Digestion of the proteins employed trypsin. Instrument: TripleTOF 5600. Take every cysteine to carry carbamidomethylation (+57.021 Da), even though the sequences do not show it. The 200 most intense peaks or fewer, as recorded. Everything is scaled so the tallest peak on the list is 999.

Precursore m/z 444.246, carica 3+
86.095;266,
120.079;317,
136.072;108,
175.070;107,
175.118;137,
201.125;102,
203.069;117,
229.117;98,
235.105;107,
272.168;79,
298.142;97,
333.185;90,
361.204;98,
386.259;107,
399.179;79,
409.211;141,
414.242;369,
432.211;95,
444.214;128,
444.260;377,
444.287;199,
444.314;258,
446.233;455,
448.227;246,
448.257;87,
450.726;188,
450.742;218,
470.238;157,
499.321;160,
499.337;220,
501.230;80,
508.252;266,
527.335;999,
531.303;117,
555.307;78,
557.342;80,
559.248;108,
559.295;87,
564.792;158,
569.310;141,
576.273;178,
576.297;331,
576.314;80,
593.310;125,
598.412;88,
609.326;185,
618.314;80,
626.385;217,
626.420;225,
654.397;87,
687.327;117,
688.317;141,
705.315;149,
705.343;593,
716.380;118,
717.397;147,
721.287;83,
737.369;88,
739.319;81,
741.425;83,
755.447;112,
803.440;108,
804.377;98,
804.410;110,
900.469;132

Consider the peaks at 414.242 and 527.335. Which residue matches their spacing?
The two peaks differ by 113.093; this matches leucine or isoleucine (L/I), residue mass 113.084.

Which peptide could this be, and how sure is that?
1) RVSAIVEQSWR [99%]

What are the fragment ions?
86.095: imm. L/I | 120.079: b2-NH3^2 | 175.118: y1 | 361.204: y2 | 414.242: b4 | 444.214: internal VEQS | 448.227: y3 | 450.726: y7-NH3^2 | 499.337: a5 | 527.335: b5 | 576.297: y4 | 687.327: y5-H2O | 688.317: y5-NH3 | 705.343: y5 | 755.447: b7 | 804.410: y6 | 900.469: y7-NH3

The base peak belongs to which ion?
At m/z 527.335 the ion is b5, which denotes the first 5 residues (RVSAI), charge 1+.